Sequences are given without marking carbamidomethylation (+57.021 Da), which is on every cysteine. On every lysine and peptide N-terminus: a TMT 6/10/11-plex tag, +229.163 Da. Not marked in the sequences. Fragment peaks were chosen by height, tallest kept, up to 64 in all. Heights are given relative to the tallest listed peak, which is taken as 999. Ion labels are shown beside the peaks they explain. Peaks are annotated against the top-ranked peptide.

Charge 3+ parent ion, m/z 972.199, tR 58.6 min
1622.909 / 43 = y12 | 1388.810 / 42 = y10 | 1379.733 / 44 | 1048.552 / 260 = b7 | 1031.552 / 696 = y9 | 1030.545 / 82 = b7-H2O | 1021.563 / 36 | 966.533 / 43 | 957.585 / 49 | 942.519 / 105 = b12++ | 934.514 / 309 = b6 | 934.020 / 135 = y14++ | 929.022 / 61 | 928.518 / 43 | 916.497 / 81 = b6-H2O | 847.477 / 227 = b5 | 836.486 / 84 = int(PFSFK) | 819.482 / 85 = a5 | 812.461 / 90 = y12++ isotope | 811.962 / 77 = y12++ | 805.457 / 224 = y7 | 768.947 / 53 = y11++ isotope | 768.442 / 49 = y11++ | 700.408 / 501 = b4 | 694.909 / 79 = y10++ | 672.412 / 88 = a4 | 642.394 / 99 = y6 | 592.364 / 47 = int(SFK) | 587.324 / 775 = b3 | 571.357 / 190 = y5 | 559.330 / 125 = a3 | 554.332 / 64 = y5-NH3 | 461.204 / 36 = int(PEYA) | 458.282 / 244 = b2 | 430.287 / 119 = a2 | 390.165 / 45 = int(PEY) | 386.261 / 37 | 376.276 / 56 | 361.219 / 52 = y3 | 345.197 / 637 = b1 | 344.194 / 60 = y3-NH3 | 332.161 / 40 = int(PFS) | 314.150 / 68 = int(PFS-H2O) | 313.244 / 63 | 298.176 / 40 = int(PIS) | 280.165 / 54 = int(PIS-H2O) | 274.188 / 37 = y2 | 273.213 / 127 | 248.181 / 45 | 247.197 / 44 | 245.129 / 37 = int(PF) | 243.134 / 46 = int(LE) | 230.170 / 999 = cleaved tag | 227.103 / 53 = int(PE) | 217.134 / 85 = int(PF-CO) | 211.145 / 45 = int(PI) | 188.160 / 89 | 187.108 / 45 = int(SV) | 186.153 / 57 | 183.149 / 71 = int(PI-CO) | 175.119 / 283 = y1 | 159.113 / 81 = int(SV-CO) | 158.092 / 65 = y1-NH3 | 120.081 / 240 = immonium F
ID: DLELFSNPFSFKPEYAPISVR (99%)
Modified residues: only the fixed ones
Molecular formula: C132[13C]8H210N28[15N]2O37
Intensity explained: 91%
Cleavages seen: 17 of 20
Precursor neutral mass: 2913.575 Da
Order taken from the database: P8-F9, P13-E14, P17-I18

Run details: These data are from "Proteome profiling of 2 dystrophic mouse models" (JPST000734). Sampled organism(s): Mus musculus. Recorded for this sample: strain: C57BL/6 background; material: tibialis anterior muscle; health: mixed: healthy and Duchenne muscular dystrophy models; time: 16 weeks of age; multiplexed genotypes: wild type, mdx, mdx52 (3 mice each); fraction: IEF fraction 60. Enzymatic digestion was performed using trypsin. The mass spectrometer used was Q Exactive, with HCD as the fragmentation method.